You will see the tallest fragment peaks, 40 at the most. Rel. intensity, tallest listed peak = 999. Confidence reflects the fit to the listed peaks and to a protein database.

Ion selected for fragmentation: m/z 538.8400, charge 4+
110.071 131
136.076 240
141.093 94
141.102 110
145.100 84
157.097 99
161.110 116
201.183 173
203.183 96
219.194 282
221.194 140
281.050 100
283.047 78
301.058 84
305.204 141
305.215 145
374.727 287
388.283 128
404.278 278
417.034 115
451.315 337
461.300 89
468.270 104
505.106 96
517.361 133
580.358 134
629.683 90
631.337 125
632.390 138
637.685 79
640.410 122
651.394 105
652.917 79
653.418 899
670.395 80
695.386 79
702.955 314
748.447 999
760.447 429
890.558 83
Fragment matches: 451.315 y1, 580.358 y2, 651.394 y3, 748.447 y4, 374.727 y4 2+, 640.410 y6 2+, 404.278 b1, 517.361 b2, 632.390 b3, 760.447 b4, 653.418 b6 2+, 702.955 b7 2+, 305.215 tag ion
Peptide: (+304.21)-VLDQLK(+304.21)VPAEK(+304.21)
P(correct): 0.99
Calculated monoisotopic mass: 2151.3395 Da | Precursor error: -4.0 ppm | Matched intensity: 58% | Bond coverage: 10 of 10 | Neutral mass: 2151.331 Da | Order taken from the database: none

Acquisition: Taxon: Phaeodactylum tricornutum. Sample details: material: cells; fraction: fraction 3. Acquired on LTQ Orbitrap Velos.